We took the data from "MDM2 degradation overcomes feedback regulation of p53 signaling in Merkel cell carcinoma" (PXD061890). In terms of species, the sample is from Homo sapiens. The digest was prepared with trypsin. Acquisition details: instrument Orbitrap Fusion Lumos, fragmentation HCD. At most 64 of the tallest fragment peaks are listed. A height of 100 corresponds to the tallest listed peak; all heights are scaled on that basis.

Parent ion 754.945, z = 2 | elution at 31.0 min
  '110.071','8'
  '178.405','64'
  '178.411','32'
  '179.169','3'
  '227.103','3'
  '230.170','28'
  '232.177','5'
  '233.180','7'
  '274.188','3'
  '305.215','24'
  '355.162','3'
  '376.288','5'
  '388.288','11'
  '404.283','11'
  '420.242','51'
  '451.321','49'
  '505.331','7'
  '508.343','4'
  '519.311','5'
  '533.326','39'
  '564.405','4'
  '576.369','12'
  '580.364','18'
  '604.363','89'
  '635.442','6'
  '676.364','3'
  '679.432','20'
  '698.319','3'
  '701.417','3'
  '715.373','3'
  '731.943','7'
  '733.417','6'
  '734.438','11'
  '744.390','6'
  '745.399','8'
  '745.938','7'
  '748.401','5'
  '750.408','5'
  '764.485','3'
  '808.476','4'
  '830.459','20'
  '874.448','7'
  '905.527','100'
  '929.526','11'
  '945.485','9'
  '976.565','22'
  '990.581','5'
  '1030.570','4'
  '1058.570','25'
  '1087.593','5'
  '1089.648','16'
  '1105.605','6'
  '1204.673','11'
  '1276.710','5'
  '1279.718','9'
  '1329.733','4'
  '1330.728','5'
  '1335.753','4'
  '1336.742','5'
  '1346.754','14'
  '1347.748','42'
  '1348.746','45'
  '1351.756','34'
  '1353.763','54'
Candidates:
* (+304.21)-DLAPEVEK(+304.21) (prob. 99%)
Chemical formula: C55[13C]14H115N11[15N]4O21
Share of listed intensity explained: 50%
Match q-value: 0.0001
From protein: AP-1 complex subunit gamma-like 2 (AP1G2, O75843)
Residues: 138-145
Order taken from the database: none
Fragment matches:
  '110.071','8' (n/a)
  '178.405','64' (n/a)
  '178.411','32' (n/a)
  '179.169','3' (n/a)
  '227.103','3' (int. PE)
  '230.170','28' (n/a)
  '232.177','5' (n/a)
  '233.180','7' (n/a)
  '274.188','3' (n/a)
  '305.215','24' (intact tag)
  '355.162','3' (n/a)
  '376.288','5' (n/a)
  '388.288','11' (n/a)
  '404.283','11' (n/a)
  '420.242','51' (b1)
  '451.321','49' (y1)
  '505.331','7' (a2)
  '508.343','4' (n/a)
  '519.311','5' (n/a)
  '533.326','39' (b2)
  '564.405','4' (n/a)
  '576.369','12' (a3)
  '580.364','18' (y2)
  '604.363','89' (b3)
  '635.442','6' (n/a)
  '676.364','3' (n/a)
  '679.432','20' (y3)
  '698.319','3' (n/a)
  '701.417','3' (b4)
  '715.373','3' (n/a)
  '731.943','7' (n/a)
  '733.417','6' (n/a)
  '734.438','11' (n/a)
  '744.390','6' (n/a)
  '745.399','8' (n/a)
  '745.938','7' (parent-H2O²⁺)
  '748.401','5' (n/a)
  '750.408','5' (n/a)
  '764.485','3' (n/a)
  '808.476','4' (y4)
  '830.459','20' (b5)
  '874.448','7' (n/a)
  '905.527','100' (y5)
  '929.526','11' (b6)
  '945.485','9' (n/a)
  '976.565','22' (y6)
  '990.581','5' (n/a)
  '1030.570','4' (a7)
  '1058.570','25' (b7)
  '1087.593','5' (n/a)
  '1089.648','16' (y7)
  '1105.605','6' (n/a)
  '1204.673','11' (n/a)
  '1276.710','5' (n/a)
  '1279.718','9' (n/a)
  '1329.733','4' (n/a)
  '1330.728','5' (n/a)
  '1335.753','4' (n/a)
  '1336.742','5' (n/a)
  '1346.754','14' (n/a)
  '1347.748','42' (n/a)
  '1348.746','45' (n/a)
  '1351.756','34' (n/a)
  '1353.763','54' (n/a)